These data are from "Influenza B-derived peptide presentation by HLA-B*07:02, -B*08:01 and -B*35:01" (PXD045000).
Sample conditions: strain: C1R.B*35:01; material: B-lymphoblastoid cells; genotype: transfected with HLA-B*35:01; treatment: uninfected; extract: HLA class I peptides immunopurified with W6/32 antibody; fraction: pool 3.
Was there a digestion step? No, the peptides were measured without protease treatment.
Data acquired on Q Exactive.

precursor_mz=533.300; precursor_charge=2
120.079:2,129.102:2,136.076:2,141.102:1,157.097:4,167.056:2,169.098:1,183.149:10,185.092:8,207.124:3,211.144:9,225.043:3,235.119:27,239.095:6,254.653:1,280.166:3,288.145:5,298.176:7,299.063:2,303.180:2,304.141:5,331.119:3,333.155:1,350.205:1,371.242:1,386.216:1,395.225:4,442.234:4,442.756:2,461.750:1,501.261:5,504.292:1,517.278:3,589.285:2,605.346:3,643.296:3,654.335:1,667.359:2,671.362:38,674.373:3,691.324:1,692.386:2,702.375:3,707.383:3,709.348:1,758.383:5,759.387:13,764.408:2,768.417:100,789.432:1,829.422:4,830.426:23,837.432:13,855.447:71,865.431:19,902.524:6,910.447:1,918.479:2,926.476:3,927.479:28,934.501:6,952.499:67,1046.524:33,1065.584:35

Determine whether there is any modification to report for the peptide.
No reportable modification.

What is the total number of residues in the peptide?
Its length is 9 residues.

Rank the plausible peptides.
* LPSPHPVRY (prob. 0.98)

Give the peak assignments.
136.076 is imm(Y) | 157.097 is internal-PS-28 | 183.149 is a2 | 185.092 is internal-PS | 207.124 is internal-PH-28 | 211.144 is b2 | 235.119 is internal-PH | 280.166 is b3-18 | 298.176 is b3 | 395.225 is b4 | 442.756 is b8^2+ | 517.278 is y4-17 | 654.335 is y5-17 | 671.362 is y5 | 768.417 is y6 | 837.432 is y7-18 | 855.447 is y7 | 952.499 is y8 | 1065.584 is precursor

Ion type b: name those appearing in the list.
b2, b3, b4 and b8.